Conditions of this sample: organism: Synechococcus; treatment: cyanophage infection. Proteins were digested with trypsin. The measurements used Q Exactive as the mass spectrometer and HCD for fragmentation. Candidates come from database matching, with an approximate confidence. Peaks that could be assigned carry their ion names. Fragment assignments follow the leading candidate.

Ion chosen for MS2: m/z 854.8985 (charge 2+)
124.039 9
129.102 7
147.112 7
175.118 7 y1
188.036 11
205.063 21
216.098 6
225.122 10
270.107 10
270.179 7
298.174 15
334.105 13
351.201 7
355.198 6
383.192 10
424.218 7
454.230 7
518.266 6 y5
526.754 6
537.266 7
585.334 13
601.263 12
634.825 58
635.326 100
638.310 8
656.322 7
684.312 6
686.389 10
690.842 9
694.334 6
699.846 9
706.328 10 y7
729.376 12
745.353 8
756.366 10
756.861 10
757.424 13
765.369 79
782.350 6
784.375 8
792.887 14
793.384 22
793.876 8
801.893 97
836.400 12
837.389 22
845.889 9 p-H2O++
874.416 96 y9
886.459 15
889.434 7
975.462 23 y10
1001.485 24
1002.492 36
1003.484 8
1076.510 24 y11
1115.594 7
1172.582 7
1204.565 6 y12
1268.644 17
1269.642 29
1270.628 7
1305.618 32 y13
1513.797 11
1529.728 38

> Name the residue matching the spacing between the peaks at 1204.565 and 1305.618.
The separation is 101.053, consistent with threonine (T) at residue mass 101.048.

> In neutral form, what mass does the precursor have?
M = (m/z − 1.00728) × 2 = 1707.782 Da.

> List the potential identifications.
(+42.01)-M(+15.99)LTTQTTPAGMSAANR
Probability correct: 99%
Other candidates: none close

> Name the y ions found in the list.
y1, y5, y7, y9, y10, y11, y12 and y13.

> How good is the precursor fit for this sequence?
Using the theoretical m/z of 854.9033, one obtains an error of -5.6 ppm.